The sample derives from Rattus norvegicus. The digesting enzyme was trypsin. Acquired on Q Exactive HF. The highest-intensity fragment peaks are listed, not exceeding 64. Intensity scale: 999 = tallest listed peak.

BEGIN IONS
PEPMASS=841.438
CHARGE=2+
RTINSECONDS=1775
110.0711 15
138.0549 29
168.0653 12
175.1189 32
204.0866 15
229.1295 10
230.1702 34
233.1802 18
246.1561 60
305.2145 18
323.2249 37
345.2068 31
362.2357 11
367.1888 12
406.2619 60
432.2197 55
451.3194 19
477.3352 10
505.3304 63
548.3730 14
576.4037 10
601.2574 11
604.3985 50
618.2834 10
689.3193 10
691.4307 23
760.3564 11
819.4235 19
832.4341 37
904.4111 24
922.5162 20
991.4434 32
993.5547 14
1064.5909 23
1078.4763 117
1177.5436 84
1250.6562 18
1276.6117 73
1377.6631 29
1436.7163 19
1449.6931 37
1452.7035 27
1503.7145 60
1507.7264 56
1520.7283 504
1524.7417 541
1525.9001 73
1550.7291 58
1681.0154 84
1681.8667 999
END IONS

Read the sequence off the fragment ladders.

Precursor neutral mass is 1680.861 Da (m/z 841.438, charge state 2+).

Series: y; read from: C-terminus; start: water plus a proton (19.018):
y1 175.1189: +156.1011 = R
y2 246.1561: +71.0372 = A
y 432.2197: +186.0636 = a gap that fits W, or A + D, or E + G (order open)
y 618.2834: +186.0637 = a gap that fits W, or A + D, or E + G (order open)
y 689.3193: +71.0359 = A
y 760.3564: +71.0371 = A
y 904.4111: +144.0547 = a gap that fits G + S (order open)
y 991.4434: +87.0323 = S
y 1078.4763: +87.0329 = S
y 1177.5436: +99.0673 = V
y 1276.6117: +99.0681 = V
Delta mass, final y ion to intact peptide (MH+): 405.26 = T with the terminal +304.21

b ions read from the N-terminal end; the starting point is a proton (1.007):
b1 406.2619: +405.2546 = T with the terminal +304.21
b2 505.3304: +99.0685 = V
b3 604.3985: +99.0681 = V
b4 691.4307: +87.0322 = S
b 922.5162: +231.0855 = a gap that fits A + C(+57.02) (order open)
b 993.5547: +71.0385 = A
b 1064.5909: +71.0362 = A
b 1250.6562: +186.0653 = a gap that fits W, or A + D, or E + G (order open)
b 1436.7163: +186.0601 = a gap that fits W, or A + D, or E + G (order open)
Gap between the last b ion and the whole peptide (MH+, less water): 227.14 = a gap that fits A + R, or L/I + N, or Q + V (order open)

Sequence with mass gaps: [TMTpro]-TVVSS(144.0547 Da)AA(186.0653 Da)(186.0601 Da)AR.

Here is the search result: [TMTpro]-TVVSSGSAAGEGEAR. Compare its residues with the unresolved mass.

144.0547 Da is GS, whose residues add up to 144.053.
186.0653 Da is GE, whose residues add up to 186.064.
186.0601 Da is GE, whose residues add up to 186.064.
Whole peptide: calculated 1680.860 Da, measured 1680.861.

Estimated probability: 99%
Assignments:
y1: 175.1189
y2-17: 229.1295
y2: 246.1561
intact tag: 305.2145
b1: 406.2619
y4: 432.2197
a2: 477.3352
b2: 505.3304
a3: 576.4037
y6-17: 601.2574
b3: 604.3985
y6: 618.2834
y7: 689.3193
b4: 691.4307
y8: 760.3564
precursor-18(2+): 832.4341
y10: 904.4111
b7: 922.5162
y11: 991.4434
b8: 993.5547
b9: 1064.5909
y12: 1078.4763
y13: 1177.5436
b11: 1250.6562
y14: 1276.6117
b13: 1436.7163
precursor: 1681.8667